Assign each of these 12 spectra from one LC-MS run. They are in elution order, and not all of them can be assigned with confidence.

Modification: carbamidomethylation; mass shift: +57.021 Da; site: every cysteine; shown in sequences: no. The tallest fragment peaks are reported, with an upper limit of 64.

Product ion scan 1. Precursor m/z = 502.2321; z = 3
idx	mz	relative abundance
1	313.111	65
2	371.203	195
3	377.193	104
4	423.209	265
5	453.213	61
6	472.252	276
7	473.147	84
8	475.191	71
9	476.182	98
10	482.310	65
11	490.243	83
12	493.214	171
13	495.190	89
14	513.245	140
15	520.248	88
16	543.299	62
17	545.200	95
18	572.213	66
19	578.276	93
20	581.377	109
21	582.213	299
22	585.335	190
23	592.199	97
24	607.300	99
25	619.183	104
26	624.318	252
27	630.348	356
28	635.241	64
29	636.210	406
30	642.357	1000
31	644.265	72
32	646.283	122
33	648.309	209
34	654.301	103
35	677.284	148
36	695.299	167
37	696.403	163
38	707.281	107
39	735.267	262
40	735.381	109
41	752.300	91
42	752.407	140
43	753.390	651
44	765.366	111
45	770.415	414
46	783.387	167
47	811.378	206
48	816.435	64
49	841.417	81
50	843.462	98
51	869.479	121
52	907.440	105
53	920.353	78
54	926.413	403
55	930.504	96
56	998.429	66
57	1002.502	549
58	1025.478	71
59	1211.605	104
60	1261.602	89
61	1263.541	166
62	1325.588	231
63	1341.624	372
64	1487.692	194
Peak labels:
m/z 371.20: y3 +HSK
m/z 472.25: y4 +T
m/z 585.34: y5 +L
m/z 642.36: y6 +G
m/z 770.42: y7 +Q
m/z 869.48: y8 +V
m/z 1341.62: y12
m/z 476.18: b4
m/z 636.21: b5 +C
m/z 735.27: b6 +V
m/z 920.35: b8 +QG
m/z 752.41: y7-H2O
m/z 753.39: y7-NH3
m/z 377.19: y7-NH3^2+
m/z 619.18: b5-NH3
m/z 707.28: a6
m/z 473.15: internal NTD(-h2o)C
Proposed peptide: YNTD(-h2o)CVQGLTHSK (0.45) or YNT(-h2o)DCVQGLTHSK (0.40)
Same sequence; the site is what is uncertain.

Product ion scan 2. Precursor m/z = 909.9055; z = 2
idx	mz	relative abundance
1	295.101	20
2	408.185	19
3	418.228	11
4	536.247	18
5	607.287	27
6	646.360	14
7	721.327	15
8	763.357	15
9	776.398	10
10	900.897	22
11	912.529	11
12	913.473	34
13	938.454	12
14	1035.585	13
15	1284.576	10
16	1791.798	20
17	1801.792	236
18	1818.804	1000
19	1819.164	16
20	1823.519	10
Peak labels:
m/z 646.36: y5
m/z 938.45: y7 +YE
m/z 295.10: b2 +(fo)-HE
m/z 408.19: b3 +L
m/z 536.25: b4 +Q
m/z 607.29: b5 +A
m/z 721.33: b6 +N
m/z 900.90: p-H2O^2+
m/z 1818.80: p
Proposed peptide: (fo)-HELQANCYEEVKDR (0.35) or something unlisted (0.65)

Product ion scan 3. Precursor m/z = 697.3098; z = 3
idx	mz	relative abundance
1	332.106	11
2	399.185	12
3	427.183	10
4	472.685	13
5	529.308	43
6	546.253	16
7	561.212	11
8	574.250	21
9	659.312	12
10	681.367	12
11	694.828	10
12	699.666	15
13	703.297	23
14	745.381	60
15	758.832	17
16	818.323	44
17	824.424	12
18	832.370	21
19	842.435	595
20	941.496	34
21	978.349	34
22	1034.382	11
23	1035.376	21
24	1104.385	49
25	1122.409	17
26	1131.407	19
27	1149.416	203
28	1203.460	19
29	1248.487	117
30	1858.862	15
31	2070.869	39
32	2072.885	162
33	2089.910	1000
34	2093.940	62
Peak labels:
m/z 529.31: y4
m/z 745.38: y6 +SE
m/z 842.44: y7 +P
m/z 941.50: y8 +V
m/z 758.83: y13^2+
m/z 574.25: b5
m/z 703.30: b6 +E
m/z 818.32: b7 +D
m/z 978.35: b8 +C
m/z 1035.38: b9 +G
m/z 1149.42: b10 +N
m/z 1248.49: b11 +V
m/z 824.42: y7-H2O
m/z 1131.41: b10-H2O
m/z 2089.91: p
Proposed peptide: DDMIVEDCGNVPSEPKER (0.75) or something unlisted (0.25)

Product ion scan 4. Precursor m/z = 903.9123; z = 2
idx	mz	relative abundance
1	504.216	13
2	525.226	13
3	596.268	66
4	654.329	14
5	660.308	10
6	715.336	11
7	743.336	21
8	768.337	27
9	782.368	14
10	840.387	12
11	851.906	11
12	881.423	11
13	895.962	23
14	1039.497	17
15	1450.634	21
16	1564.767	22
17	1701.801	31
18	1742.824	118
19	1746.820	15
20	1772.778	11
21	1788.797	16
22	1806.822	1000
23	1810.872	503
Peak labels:
m/z 881.42: y6
m/z 1450.63: y11
m/z 782.37: y12^2+ +I
m/z 504.22: b5
m/z 768.34: b7 +YT
m/z 1039.50: b10 +GTL
m/z 1806.82: p
Proposed peptide: GADIM(ox)YTGTLDCW(kyn)RK (0.35) or something unlisted (0.65)

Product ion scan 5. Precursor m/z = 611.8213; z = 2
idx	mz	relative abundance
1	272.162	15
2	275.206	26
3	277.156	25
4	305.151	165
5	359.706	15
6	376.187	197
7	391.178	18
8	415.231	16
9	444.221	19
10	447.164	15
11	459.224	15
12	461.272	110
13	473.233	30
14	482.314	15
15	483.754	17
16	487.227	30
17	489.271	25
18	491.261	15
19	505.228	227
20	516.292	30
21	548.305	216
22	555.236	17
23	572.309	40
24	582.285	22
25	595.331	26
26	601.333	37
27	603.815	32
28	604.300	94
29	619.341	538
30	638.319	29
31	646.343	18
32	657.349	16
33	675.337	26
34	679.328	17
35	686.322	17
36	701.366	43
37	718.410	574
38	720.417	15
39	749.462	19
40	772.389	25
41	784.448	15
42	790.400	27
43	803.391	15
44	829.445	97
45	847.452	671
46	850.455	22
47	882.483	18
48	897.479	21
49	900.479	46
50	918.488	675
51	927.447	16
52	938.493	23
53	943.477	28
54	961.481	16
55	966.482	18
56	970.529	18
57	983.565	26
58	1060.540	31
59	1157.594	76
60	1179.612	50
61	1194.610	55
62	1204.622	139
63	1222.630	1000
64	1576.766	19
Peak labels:
m/z 275.21: y2 +KK
m/z 461.27: y4 +GE
m/z 548.31: y5 +S
m/z 619.34: y6 +A
m/z 718.41: y7 +V
m/z 359.71: y7^2+
m/z 847.45: y8 +E
m/z 918.49: y9 +A
m/z 516.29: y10^2+ +L
m/z 305.15: b2 +(fo)-YL
m/z 376.19: b3 +A
m/z 505.23: b4 +E
m/z 604.30: b5 +V
m/z 675.34: b6 +A
m/z 601.33: y6-H2O
m/z 829.45: y8-H2O
m/z 415.23: y8-H2O^2+
m/z 900.48: y9-H2O
m/z 277.16: a2
m/z 1222.63: p
Proposed peptide: (fo)-YLAEVASGEKK (0.90)
Elemental formula: C54H87N13O19
Calculated monoisotopic mass: 1221.6241 Da
Intensity explained: 80%

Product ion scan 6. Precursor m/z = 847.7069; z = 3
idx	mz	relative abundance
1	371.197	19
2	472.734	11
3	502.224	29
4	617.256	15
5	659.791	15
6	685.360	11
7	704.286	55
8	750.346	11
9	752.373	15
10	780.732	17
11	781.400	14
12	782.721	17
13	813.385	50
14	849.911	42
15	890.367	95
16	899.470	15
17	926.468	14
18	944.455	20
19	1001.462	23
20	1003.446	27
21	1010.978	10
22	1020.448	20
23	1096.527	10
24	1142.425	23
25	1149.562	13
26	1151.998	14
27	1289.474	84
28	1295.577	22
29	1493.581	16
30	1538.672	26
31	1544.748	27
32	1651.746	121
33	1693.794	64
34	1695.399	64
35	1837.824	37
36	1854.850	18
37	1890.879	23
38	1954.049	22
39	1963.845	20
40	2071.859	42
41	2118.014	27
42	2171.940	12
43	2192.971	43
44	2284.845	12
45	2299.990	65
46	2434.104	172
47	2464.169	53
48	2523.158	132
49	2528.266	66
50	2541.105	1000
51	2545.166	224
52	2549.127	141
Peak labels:
m/z 502.22: y4
m/z 617.26: y5 +D
m/z 704.29: y6 +S
m/z 890.37: y7 +W
m/z 1003.45: y8 +L
m/z 2071.86: y17
m/z 2299.99: y19 +EV
m/z 371.20: b3 +LQE
m/z 1538.67: b13
m/z 1651.75: b14 +L
m/z 1837.82: b15 +W
m/z 1020.45: b17^2+ +SD
m/z 2541.11: p
Proposed peptide: LQEVPH(ox)EGPM(ox)CDLLWSDPDDR (0.15) or LQEVP(ox)HEGPM(ox)CDLLWSDPDDR (0.10) or LQEVPHEGP(ox)M(ox)CDLLWSDPDDR (0.10) or something unlisted (0.65)
Same sequence; the site is what is uncertain.

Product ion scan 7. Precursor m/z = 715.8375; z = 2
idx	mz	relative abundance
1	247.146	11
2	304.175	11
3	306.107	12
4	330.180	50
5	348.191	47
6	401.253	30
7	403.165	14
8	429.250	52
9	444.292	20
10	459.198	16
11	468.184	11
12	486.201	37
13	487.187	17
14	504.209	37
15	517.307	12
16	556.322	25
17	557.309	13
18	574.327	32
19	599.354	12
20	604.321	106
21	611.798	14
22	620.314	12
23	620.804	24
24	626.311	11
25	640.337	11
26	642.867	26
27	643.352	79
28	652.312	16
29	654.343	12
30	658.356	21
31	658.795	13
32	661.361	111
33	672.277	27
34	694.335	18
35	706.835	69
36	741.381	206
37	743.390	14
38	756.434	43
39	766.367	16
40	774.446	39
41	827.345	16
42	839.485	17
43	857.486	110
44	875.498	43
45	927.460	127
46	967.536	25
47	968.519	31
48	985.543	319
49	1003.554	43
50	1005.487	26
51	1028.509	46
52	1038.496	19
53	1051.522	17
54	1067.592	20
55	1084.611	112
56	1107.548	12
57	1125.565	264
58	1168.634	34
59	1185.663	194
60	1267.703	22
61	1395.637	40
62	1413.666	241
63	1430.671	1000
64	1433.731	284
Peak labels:
m/z 444.29: y4
m/z 604.32: y5 +C
m/z 741.38: y6 +H
m/z 927.46: y7 +W
m/z 1028.51: y8 +T
m/z 1125.57: y9 +P
m/z 620.31: y10^2+ +N
m/z 306.11: b2 +(fo)-YN
m/z 403.17: b3 +P
m/z 504.21: b4 +T
m/z 827.35: b6 +WH
m/z 1107.55: y9-H2O
m/z 611.80: y10-NH3^2+
m/z 486.20: b4-H2O
m/z 487.19: b4-NH3
m/z 672.28: b5-H2O
m/z 706.84: p-H2O^2+
Proposed peptide: (fo)-YNPTWHCIVGR (0.85) or something unlisted (0.15)
Elemental formula: C64H91N19O17S
Calculated monoisotopic mass: 1429.6561 Da
Intensity explained: 23%

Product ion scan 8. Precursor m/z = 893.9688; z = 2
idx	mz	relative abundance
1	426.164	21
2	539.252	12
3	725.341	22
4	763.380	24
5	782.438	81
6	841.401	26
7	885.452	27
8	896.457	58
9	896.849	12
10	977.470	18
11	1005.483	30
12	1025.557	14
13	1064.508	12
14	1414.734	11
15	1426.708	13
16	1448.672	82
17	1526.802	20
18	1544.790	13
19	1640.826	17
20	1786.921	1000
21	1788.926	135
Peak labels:
m/z 782.44: y7
m/z 1025.56: y9 +KD
m/z 1526.80: y14
m/z 1005.48: b9
m/z 1426.71: b13
m/z 1640.83: b15 +VD
m/z 885.45: p-NH3^2+
m/z 1786.92: p
Proposed peptide: PYIETSAKDPPLNVDK (0.90)
Elemental formula: C80H127N19O27
Calculated monoisotopic mass: 1785.9149 Da
Intensity explained: 73%

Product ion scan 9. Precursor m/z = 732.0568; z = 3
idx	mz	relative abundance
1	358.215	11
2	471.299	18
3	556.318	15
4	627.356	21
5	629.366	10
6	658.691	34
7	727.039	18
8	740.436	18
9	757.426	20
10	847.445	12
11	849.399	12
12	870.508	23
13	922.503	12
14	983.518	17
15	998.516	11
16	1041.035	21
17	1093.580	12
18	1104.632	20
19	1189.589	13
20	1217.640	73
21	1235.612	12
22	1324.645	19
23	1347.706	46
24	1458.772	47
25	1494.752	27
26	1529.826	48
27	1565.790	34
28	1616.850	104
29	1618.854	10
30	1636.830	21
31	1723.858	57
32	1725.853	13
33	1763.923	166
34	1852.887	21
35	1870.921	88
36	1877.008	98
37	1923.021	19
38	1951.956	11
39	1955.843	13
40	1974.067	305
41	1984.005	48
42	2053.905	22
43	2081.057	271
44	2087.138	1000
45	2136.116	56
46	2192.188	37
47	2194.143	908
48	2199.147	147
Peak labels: no assignments
Proposed peptide: unknown

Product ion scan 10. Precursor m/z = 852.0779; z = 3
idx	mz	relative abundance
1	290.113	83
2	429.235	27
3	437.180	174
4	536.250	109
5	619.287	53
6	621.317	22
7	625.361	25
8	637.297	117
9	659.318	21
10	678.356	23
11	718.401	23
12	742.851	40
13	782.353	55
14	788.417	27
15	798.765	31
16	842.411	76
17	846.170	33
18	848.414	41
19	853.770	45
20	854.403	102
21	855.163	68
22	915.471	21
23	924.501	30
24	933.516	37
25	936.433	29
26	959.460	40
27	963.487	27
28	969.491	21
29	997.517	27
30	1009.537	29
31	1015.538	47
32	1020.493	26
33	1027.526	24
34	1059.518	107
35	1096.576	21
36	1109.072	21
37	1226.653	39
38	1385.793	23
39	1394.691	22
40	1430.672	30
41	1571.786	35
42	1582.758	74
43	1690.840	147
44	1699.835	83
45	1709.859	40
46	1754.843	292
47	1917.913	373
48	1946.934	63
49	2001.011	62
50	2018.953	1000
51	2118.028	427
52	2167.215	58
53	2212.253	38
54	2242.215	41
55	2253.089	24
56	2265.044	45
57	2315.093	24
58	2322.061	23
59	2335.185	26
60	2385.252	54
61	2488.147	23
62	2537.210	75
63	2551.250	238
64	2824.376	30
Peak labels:
m/z 1582.76: y14
m/z 842.41: y15^2+ +T
m/z 1754.84: y16 +A
m/z 1917.91: y17 +Y
m/z 959.46: y17^2+
m/z 2018.95: y18 +T
m/z 2118.03: y19 +V
m/z 1059.52: y19^2+
m/z 290.11: b3 +(fo)-GFG
m/z 437.18: b4 +F
m/z 536.25: b5 +V
m/z 637.30: b6 +T
m/z 1690.84: y16-CH4SO
m/z 619.29: b6-H2O
m/z 782.35: b7-H2O
Proposed peptide: (fo)-GFGFVTYATVEEVDAAM(ox)NARPHK (0.35) or something unlisted (0.65)

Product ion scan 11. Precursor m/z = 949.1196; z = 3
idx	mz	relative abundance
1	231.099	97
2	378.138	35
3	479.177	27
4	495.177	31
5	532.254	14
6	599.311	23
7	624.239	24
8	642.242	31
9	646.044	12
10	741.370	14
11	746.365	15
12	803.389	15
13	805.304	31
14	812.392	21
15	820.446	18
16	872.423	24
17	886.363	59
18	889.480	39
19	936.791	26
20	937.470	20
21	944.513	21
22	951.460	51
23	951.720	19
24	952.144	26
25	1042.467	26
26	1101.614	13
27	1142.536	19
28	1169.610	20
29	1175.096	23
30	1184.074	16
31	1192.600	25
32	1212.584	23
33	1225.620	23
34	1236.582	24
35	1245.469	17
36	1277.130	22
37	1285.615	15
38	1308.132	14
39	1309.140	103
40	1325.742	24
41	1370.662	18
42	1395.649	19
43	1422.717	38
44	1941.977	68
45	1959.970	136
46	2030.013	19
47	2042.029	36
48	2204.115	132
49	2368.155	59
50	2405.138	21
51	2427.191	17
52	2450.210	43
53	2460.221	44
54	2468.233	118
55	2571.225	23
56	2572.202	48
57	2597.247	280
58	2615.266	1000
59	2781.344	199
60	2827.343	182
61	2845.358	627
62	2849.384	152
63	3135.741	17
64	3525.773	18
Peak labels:
m/z 231.10: y2 +PD
m/z 378.14: y3 +M(ox)
m/z 479.18: y4 +T
m/z 886.36: y7 +PFY
m/z 1042.47: y8 +R
m/z 1212.58: y10 +AV
m/z 1422.72: y12 +PL
m/z 1941.98: y16
m/z 495.18: b4
m/z 642.24: b5 +F
m/z 805.30: b6 +Y
m/z 1959.97: b16
m/z 2204.12: b18 +PF
m/z 1184.07: b19^2+ +Y
m/z 2468.23: b20 +T
m/z 2615.27: b21 +M(ox)
m/z 1308.13: b21^2+
m/z 624.24: b5-H2O
m/z 1175.10: b19-H2O^2+
m/z 2450.21: b20-H2O
m/z 1225.62: b20-H2O^2+
m/z 2597.25: b21-H2O
m/z 2845.36: p
Proposed peptide: YDTDFYVLDKYPLAVRPFYTM(ox)PD (0.99)
Elemental formula: C135H189N27O39S
Calculated monoisotopic mass: 2844.3357 Da
Intensity explained: 66%

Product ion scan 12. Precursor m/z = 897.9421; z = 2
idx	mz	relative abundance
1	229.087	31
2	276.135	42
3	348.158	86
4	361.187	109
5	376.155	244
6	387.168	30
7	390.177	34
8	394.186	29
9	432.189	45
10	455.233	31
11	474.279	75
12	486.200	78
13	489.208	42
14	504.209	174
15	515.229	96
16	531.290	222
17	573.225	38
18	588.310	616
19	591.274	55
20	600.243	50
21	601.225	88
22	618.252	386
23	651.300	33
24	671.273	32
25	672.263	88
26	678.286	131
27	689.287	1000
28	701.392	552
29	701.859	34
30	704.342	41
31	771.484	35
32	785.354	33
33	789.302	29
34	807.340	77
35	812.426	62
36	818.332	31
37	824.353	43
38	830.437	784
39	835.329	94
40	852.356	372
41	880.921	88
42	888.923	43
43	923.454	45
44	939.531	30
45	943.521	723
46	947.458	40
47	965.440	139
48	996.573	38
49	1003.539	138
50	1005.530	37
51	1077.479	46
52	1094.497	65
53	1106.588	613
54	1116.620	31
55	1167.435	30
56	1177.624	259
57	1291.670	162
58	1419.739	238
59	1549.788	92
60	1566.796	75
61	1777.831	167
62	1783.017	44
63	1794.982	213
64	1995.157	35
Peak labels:
m/z 361.19: y3 +GER
m/z 531.29: y5 +GL
m/z 588.31: y6 +G
m/z 701.39: y7 +L
m/z 830.44: y8 +E
m/z 943.52: y9 +L
m/z 1106.59: y10 +Y
m/z 1177.62: y11 +A
m/z 1291.67: y12 +N
m/z 1419.74: y13 +Q
m/z 1566.80: y14 +F
m/z 376.16: b3 +(fo)-EAF
m/z 504.21: b4 +Q
m/z 618.25: b5 +N
m/z 689.29: b6 +A
m/z 852.36: b7 +Y
m/z 965.44: b8 +L
m/z 1094.50: b9 +E
m/z 812.43: y8-H2O
m/z 701.86: y13-NH3^2+
m/z 1549.79: y14-NH3
m/z 486.20: b4-H2O
m/z 600.24: b5-H2O
m/z 601.23: b5-NH3
m/z 671.27: b6-H2O
m/z 672.26: b6-NH3
m/z 835.33: b7-NH3
m/z 348.16: a3
m/z 888.92: p-H2O^2+
m/z 276.14: internal FQ
m/z 390.18: internal FQN
Proposed peptide: (fo)-EAFQNAYLELGGLGER (0.90)
Elemental formula: C79H119N21O27
Calculated monoisotopic mass: 1793.8584 Da
Intensity explained: 80%

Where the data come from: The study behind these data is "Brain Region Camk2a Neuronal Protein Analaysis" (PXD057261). Sample source (organism): Mus musculus. Recorded for this sample: extract: BONCAT-labelled protein enrichment (DBCO beads). Cleaved with trypsin. The instrument in this experiment was timsTOF Pro.